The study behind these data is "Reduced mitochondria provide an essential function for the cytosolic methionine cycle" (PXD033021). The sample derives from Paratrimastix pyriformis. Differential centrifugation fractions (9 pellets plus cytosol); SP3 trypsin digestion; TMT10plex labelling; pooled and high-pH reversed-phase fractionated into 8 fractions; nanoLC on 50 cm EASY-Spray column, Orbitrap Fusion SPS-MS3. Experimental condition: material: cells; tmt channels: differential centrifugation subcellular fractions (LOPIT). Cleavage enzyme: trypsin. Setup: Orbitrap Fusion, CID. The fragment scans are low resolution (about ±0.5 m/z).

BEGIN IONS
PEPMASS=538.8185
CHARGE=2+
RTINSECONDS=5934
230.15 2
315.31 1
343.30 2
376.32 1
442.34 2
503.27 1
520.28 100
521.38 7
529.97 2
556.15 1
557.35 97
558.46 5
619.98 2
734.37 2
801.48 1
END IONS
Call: [+229.1629]-IVDPFTR 0.99
Mods: a TMT 6/10/11-plex tag on the N-terminus; Molecular formula: C47[13C]4H82N11[15N]O13; Matched intensity: 95%; Source protein: Small ribosomal subunit protein eS1 (PAPYR_7899, A0ABQ9YMN6); Neutral mass: 1075.622 Da
Labelled peaks: 315.31 -> a1; 343.30 -> b1; 442.34 -> b2; 520.28 -> y4; 521.38 -> y4+i; 557.35 -> b3; 558.46 -> b3+i; 801.48 -> b5